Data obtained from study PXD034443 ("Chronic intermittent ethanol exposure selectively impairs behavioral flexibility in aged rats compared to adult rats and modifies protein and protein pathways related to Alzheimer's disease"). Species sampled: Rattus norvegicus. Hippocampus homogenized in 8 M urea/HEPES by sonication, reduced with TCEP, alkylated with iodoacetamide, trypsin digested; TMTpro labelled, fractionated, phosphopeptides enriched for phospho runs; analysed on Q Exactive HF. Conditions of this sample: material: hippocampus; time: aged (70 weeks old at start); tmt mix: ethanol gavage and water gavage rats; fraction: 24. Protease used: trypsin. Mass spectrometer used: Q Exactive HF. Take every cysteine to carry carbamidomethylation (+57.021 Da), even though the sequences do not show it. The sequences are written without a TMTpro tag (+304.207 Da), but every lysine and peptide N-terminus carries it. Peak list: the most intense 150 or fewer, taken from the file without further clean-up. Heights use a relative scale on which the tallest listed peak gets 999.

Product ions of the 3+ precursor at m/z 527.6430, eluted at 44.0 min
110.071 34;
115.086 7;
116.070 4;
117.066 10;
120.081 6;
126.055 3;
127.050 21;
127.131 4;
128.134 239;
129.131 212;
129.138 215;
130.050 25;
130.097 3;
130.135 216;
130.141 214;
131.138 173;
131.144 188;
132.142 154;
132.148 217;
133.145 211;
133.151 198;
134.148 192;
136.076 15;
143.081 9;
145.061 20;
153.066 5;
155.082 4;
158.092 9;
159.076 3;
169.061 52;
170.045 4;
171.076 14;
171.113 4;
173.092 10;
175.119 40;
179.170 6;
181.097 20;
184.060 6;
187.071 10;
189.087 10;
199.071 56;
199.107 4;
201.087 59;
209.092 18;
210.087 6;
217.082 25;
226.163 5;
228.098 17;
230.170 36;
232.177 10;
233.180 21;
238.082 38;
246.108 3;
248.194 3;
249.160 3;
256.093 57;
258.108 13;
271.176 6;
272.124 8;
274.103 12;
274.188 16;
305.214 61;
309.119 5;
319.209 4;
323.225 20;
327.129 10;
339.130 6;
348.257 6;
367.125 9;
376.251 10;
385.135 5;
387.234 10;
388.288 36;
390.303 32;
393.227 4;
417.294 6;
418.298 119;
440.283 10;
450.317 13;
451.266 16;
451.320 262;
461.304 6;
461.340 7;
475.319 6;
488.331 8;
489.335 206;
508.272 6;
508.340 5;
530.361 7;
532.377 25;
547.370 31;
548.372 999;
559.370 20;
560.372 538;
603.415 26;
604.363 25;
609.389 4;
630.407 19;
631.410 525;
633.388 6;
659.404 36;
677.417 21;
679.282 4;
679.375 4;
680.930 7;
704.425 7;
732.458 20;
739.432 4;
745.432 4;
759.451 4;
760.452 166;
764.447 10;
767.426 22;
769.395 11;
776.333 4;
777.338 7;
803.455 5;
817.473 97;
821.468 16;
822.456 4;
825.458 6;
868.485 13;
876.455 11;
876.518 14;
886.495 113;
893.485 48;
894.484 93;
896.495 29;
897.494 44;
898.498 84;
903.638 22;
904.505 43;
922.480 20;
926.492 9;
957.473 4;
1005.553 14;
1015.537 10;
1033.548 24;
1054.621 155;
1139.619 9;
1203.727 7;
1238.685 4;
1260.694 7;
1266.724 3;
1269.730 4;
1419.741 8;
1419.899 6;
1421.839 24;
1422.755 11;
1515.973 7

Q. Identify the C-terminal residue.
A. It is lysine (K).

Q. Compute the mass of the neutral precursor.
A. (m/z − 1.00728) × 3 = 1579.907 Da.

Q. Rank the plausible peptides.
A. LAAAEGSEPK
Est. probability: 99%

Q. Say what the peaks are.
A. 115.086 (internal AA-CO); 117.066 (internal GS-CO); 127.050 (internal GS-H2O); 127.131 (reporter ion); 128.134 (reporter ion); 129.131 (reporter ion); 129.138 (reporter ion); 130.135 (reporter ion); 130.141 (reporter ion); 131.138 (reporter ion); 131.144 (reporter ion); 132.142 (reporter ion); 132.148 (reporter ion); 133.145 (reporter ion); 133.151 (reporter ion); 134.148 (reporter ion); 143.081 (internal AA); 145.061 (internal GS); 159.076 (internal EG-CO); 169.061 (internal EG-H2O); 173.092 (internal AE-CO); 187.071 (internal EG); 189.087 (internal SE-CO); 199.071 (internal SE-H2O); 201.087 (internal AE); 217.082 (internal SE); 226.163 (y1^2+); 256.093 (internal EGS-H2O); 258.108 (internal AEG); 272.124 (internal AAE); 274.103 (internal EGS); 305.214 (intact tag); 390.303 (a1); 418.298 (b1); 451.320 (y1); 461.340 (a2); 489.335 (b2); 530.361 (y2-H2O); 532.377 (a3); 548.372 (y2); 560.372 (b3); 603.415 (a4); 631.410 (b4); 659.404 (y3-H2O); 677.417 (y3); 732.458 (a5); 760.452 (b5); 764.447 (y4); 803.455 (y5-H2O); 817.473 (b6); 821.468 (y5); 886.495 (b7-H2O); 904.505 (b7); 1005.553 (a8); 1015.537 (b8-H2O); 1033.548 (b8)